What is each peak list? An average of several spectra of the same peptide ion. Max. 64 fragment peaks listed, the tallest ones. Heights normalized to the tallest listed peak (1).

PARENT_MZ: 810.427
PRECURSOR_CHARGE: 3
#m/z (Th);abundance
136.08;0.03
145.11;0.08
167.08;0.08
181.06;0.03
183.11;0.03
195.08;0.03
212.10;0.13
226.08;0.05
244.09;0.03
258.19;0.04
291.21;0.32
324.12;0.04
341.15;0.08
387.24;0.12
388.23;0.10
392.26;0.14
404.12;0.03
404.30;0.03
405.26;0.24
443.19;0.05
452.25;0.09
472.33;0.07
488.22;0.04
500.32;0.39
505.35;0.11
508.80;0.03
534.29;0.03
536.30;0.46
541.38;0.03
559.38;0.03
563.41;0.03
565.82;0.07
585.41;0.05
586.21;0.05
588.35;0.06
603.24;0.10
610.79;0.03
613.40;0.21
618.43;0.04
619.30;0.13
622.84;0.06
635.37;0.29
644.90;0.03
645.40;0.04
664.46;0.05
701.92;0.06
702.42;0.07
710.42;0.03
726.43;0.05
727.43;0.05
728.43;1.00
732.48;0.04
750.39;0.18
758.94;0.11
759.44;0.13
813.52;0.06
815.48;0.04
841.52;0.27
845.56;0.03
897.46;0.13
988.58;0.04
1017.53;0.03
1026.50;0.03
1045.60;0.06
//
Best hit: (+144.10)-IELIDIFGFPNEFDVMNK(+144.10)
Probability correct: 99%
Alternatives: -
Elemental formula: C108[13C]6H173N23[15N]2O31S | Monoisotopic mass: 2428.2592 Da | Intensity explained: 72% | Residues whose order the peaks leave open: P10-N11
Fragment assignments: 728.43 [b5]; 536.30 [y3]; 500.32 [b3]; 291.21 [y1]; 635.37 [y4]; 841.52 [b6]; 405.26 [y2]; 613.40 [b4]; 750.39 [y5]; 897.46 [y6]; 212.10 [int. PN]; 619.30 [y9++]; 387.24 [b2]; 388.23 [y2-NH3]; 603.24 [int. PNEFD]; 145.11 [cleaved tag]; 341.15 [int. PNE]; 472.33 [a3]; 1045.60 [b8]; 813.52 [a6]; 585.41 [a4]; 226.08 [int. NE-H2O]; 988.58 [b7]; 258.19 [b1]; 488.22 [int. FPNE]; 1026.50 [y7]; 610.79 [y9-NH3++]; 244.09 [int. NE]; 710.42 [b5-H2O]

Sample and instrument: Sample species: Plasmodium falciparum. Tandem mass spectra were obtained by HCD.